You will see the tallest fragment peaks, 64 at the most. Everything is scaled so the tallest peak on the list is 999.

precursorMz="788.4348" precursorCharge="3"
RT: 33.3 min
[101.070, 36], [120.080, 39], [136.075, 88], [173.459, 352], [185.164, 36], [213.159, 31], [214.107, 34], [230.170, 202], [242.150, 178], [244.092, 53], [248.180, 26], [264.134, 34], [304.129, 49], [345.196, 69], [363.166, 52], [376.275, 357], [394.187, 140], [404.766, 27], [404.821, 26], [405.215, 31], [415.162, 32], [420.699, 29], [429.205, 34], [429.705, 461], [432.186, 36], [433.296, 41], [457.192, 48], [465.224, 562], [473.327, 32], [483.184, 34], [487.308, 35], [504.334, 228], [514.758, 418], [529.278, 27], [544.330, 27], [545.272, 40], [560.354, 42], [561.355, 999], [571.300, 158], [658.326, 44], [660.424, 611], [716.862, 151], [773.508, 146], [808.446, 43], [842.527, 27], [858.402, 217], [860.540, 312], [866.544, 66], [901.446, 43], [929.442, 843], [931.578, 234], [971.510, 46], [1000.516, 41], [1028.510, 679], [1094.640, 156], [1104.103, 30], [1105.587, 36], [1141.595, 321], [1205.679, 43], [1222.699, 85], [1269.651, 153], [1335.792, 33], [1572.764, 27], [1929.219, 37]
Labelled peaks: y1 (376.275) | y2 (504.334) | y3 (561.355) | y4 (660.424) | y5 (773.508) | y6 (860.540) | y7 (931.578) | y8 (1094.640) | y9 (1222.699) | y10 (1335.792) | b1 (345.196) | b3 (529.278) | b4 (658.326) | b6 (858.402) | b7 (929.442) | b8 (1028.510) | b9 (1141.595) | b10 (1269.651) | y2-NH3 (487.308) | y3-NH3 (544.330) | y6-H2O (842.527) | y9-NH3 (1205.679) | b13-H2O (1572.764) | a7 (901.446) | a8 (1000.516) | VL-CO internal (185.164) | VL internal (213.159) | LQ internal (242.150) | QYA internal (363.166) | LQY internal (405.215) | immonium Q (101.070) | immonium Y (136.075) | cleaved tag (230.170)
Assignment: (tmt)-DPSEEAAVLQYASLVGQK(tmt) (0.99)
Modified residues: a TMT 6/10/11-plex tag on the N-terminus and a TMT 6/10/11-plex tag on K18; Chemical formula: C99[13C]8H173N23[15N]2O34; Explained intensity: 67%; Bond coverage: 15 of 17; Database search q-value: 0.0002; Protein: Arginyl-tRNA--protein transferase 1 (ATE1, O95260); Taxon: Homo sapiens; Order not shown by the fragments: P2-S3, E5-A6

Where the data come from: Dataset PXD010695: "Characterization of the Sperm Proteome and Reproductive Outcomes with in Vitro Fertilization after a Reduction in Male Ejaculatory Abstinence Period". The material is from Homo sapiens. The digestion used trypsin. Run on Orbitrap Fusion, fragmented with HCD.